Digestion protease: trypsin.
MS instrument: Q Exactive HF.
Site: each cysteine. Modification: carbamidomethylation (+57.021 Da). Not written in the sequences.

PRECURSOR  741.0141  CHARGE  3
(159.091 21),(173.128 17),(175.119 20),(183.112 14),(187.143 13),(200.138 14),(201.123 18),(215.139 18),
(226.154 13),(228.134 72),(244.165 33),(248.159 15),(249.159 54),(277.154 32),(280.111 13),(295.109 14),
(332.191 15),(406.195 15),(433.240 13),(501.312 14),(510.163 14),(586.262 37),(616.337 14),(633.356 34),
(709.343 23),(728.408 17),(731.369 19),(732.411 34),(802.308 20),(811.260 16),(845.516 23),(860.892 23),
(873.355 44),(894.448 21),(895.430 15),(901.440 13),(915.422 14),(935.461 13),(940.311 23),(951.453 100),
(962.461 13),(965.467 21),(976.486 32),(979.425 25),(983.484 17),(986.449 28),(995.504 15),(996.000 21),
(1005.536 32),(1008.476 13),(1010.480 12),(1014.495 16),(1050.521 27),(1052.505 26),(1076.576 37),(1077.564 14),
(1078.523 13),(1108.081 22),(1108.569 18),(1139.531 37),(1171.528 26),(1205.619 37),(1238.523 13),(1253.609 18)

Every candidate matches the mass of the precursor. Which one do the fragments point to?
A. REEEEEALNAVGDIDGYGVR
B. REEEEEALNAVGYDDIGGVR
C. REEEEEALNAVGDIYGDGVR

Selected: B, REEEEEALNAVGYDDIGGVR.

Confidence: very high
What each peak is: y1 at 175.119; int AVG at 228.134; y5 at 501.312; b10²⁺ at 586.262; y6 at 616.337; y7 at 731.369; b6 at 802.308; b7 at 873.355; y8 at 894.448; y17-NH3²⁺ at 895.430; y9 at 951.453; b8 at 986.449; y10 at 1050.521; b10 at 1171.528